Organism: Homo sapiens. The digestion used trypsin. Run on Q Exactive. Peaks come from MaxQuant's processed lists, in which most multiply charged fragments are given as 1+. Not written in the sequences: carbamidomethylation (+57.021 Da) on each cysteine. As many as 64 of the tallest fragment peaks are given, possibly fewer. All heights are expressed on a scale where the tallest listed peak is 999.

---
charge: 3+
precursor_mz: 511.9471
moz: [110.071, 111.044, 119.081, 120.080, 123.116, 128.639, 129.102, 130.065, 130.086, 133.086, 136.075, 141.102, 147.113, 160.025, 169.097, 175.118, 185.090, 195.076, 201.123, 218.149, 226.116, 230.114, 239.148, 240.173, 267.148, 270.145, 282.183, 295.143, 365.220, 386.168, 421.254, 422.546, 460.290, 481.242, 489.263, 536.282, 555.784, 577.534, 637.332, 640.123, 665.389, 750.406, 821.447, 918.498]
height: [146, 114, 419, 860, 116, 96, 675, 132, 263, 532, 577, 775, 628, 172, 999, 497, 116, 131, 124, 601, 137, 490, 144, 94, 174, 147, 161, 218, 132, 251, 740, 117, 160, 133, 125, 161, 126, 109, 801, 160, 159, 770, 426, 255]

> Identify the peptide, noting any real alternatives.
* TQSSLVPALTDFVR - high, 99%

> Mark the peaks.
  175.12 y1+
  421.25 y3+
  536.28 y4+
  637.33 y5+
  750.41 y6+
  821.45 y7+
  918.50 y8+
  230.11 b2+
  386.17 b4-H2O+
  120.08 Imm-F

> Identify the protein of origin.
Protein CutA (CUTA, O60888), residues 125 to 138.